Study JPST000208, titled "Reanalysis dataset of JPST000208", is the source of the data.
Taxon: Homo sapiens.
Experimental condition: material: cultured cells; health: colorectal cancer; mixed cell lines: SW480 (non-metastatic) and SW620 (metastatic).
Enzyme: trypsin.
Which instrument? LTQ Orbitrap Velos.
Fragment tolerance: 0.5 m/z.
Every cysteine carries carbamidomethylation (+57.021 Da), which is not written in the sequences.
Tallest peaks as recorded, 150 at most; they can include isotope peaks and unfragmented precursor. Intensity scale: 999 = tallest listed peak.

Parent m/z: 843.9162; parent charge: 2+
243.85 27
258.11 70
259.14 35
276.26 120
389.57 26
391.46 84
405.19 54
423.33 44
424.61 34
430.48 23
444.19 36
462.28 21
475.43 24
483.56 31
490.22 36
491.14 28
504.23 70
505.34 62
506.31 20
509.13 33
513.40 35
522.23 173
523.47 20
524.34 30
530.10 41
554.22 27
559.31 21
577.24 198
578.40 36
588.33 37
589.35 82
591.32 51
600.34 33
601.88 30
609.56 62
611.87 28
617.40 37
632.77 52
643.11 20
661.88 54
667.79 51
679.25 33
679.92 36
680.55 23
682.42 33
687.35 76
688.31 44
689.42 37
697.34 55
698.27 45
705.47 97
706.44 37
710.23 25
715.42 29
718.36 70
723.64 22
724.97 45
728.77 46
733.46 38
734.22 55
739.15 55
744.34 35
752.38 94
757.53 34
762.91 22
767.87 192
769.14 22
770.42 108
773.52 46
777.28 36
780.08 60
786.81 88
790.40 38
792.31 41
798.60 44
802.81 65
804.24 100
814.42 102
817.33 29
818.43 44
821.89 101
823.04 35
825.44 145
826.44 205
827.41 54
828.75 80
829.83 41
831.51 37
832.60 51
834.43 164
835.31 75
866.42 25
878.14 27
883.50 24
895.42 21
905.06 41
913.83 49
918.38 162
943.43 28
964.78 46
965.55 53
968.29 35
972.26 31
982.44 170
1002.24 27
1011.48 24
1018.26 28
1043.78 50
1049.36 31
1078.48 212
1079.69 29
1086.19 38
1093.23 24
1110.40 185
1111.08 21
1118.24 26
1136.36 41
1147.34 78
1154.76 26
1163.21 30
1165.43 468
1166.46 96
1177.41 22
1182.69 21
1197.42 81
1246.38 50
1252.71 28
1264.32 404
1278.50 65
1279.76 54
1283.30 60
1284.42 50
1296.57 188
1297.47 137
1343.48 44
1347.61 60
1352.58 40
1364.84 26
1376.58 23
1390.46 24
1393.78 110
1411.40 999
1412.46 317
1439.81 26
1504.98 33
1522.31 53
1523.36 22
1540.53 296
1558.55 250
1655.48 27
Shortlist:
  KFFVSCNVQSVDEK: 99%
Modified residues: only the fixed ones; Elemental formula: C74H115N19O24S; Explained intensity: 47%; Neutral mass: 1685.818 Da; Residues the ladder does not order: D12-E13
Interpreted peaks: 276.26 -> y2 or b2; 405.19 -> b3-H2O; 490.22 -> y4; 504.23 -> b4-H2O; 522.23 -> b4; 577.24 -> y5; 578.40 -> y5 13C; 591.32 -> b5-H2O; 705.47 -> y6; 706.44 -> y6 13C; 752.38 -> b6-NH3; 804.24 -> y7; 918.38 -> y8; 982.44 -> b8; 1078.48 -> y9; 1110.40 -> b9; 1165.43 -> y10; 1166.46 -> y10 13C; 1197.42 -> b10; 1264.32 -> y11; 1278.50 -> b11-H2O; 1296.57 -> b11; 1297.47 -> b11 13C; 1411.40 -> y12; 1412.46 -> y12 13C; 1540.53 -> b13; 1558.55 -> y13